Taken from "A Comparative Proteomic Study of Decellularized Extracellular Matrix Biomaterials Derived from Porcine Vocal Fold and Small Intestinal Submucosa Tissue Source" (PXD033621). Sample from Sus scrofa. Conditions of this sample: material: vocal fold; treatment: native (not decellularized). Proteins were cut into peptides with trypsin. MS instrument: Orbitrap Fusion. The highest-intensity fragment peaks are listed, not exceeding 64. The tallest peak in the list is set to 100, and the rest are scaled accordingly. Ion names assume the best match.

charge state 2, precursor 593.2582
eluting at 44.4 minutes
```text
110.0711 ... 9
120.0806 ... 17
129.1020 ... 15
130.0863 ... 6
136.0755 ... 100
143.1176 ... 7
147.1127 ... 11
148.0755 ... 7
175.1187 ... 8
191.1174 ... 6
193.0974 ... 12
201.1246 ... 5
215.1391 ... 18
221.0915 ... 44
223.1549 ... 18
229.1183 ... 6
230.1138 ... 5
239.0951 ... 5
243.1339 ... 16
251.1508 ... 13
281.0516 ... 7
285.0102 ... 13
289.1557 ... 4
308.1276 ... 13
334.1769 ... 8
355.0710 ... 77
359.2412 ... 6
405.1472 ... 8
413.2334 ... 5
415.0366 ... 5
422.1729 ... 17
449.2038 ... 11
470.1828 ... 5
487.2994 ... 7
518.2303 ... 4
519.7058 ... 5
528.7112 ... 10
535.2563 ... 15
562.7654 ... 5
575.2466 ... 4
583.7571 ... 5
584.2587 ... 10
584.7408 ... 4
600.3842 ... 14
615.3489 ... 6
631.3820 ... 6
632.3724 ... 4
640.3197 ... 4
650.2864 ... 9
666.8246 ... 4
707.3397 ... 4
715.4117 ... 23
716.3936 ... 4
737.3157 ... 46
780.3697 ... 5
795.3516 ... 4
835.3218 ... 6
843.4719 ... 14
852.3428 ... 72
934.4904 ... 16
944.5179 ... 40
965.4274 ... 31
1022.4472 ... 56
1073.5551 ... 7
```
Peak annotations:
129.1020  y1-H2O
130.0863  y1-NH3
136.0755  immonium Y
147.1127  y1
193.0974  a2
201.1246  int. LD-CO
221.0915  b2
229.1183  int. LD
308.1276  y2
334.1769  b3
405.1472  y3-NH3
422.1729  y3
449.2038  b4
518.2303  b5-H2O
535.2563  y4
584.2587  precursor-H2O²⁺
584.7408  precursor-NH3²⁺
650.2864  y5
737.3157  y6
835.3218  y7-NH3
852.3428  y7
965.4274  y8
1022.4472  y9
Proposed peptides:
1. YGLDSDLNC[Carboxymethyl]K (0.99)
PTMs: carboxymethylation on C9
Chemical formula: C49H76N12O20S
Error: -0.1 ppm
Cleavages seen: 9 of 9
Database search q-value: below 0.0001
Residues whose order the peaks leave open: none